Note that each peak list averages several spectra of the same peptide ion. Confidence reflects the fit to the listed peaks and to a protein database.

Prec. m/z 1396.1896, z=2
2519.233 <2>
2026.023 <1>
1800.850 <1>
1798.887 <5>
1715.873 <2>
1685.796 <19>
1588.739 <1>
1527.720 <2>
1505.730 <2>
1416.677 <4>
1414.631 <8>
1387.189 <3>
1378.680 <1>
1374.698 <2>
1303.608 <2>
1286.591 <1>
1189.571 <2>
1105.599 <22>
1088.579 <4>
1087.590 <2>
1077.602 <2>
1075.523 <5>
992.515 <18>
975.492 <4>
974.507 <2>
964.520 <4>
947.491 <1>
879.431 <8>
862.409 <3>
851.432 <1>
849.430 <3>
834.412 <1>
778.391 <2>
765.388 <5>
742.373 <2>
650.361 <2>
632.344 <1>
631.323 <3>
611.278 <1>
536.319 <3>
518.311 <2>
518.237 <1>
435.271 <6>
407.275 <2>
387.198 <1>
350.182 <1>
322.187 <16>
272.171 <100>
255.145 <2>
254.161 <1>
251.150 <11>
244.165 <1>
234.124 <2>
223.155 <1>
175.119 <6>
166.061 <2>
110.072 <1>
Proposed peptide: LHALTNDNILPGDLN[Deamidated]NPEAFLMDPR [uncertain] or LHALTNDN[Deamidated]ILPGDLNNPEAFLMDPR [outside chance]
Fragment annotation for the leading candidate: 110.072 imm(H), 175.119 y1, 223.155 a2, 251.150 b2, 254.161 y2-H2O, 255.145 y2-NH3, 272.171 y2, 322.187 b3, 387.198 y3, 407.275 a4, 435.271 b4, 518.237 y4, 518.311 b5-H2O, 536.319 b5, 631.323 y5, 650.361 b6, 765.388 b7, 778.391 y6, 849.430 y7, 851.432 a8, 862.409 b8-NH3, 879.431 b8, 964.520 a9, 974.507 b9-H2O, 975.492 b9-NH3, 992.515 b9, 1075.523 y9, 1077.602 a10, 1087.590 b10-H2O, 1088.579 b10-NH3, 1105.599 b10, 1189.571 y10, 1286.591 y11-H2O, 1374.698 b13, 1387.189 parent-H2O^2

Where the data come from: Origin (species): Escherichia coli. The peptide ions were fragmented by HCD.